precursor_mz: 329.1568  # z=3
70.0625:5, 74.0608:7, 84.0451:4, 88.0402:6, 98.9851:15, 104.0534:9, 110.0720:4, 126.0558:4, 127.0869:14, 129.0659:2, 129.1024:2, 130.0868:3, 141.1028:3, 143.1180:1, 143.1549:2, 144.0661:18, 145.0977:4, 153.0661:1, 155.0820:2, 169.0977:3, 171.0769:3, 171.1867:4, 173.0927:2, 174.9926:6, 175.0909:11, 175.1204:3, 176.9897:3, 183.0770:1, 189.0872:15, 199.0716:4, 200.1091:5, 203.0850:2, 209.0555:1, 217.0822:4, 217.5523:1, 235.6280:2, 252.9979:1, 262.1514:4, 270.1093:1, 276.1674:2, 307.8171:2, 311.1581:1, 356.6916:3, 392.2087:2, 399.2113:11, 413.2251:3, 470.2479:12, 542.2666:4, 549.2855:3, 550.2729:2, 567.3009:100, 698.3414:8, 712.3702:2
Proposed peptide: DTAMPAHSR [99%]
Formula: C39H64N14O14S
Mass error: +3.9 ppm
Explained intensity: 67%
Bond coverage: 7 of 8
From protein: Exonuclease 1 (EXO1, Q9UQ84)
Residues: 344-352
Taxon: Homo sapiens
Neutral mass: 984.449 Da
Order not fixed by the main ion series: D1-T2
Marked peaks:
ion	m/z
immonium T	74.06
a1	88.04
immonium M	104.05
immonium H	110.07
internal-PA-CO	141.10
internal-TA-CO	145.10
internal-TA-H2O	155.08
internal-PA	169.10
internal-TA	173.09
internal-AM-CO	175.09
y1	175.12
a2	189.09
b2-H2O	199.07
y3²⁺	200.11
internal-AM	203.09
b2	217.08
y4²⁺	235.63
y2	262.15
b3-H2O	270.11
y3	399.21
y4	470.25
y5-H2O	549.29
y5-NH3	550.27
y5	567.30
y6	698.34

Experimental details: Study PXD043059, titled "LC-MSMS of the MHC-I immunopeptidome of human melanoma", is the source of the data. The sample was taken from Homo sapiens. Sample details: extract: MHC class I immunoprecipitated peptides. No protease was added before measurement. Data were collected on orbitrap.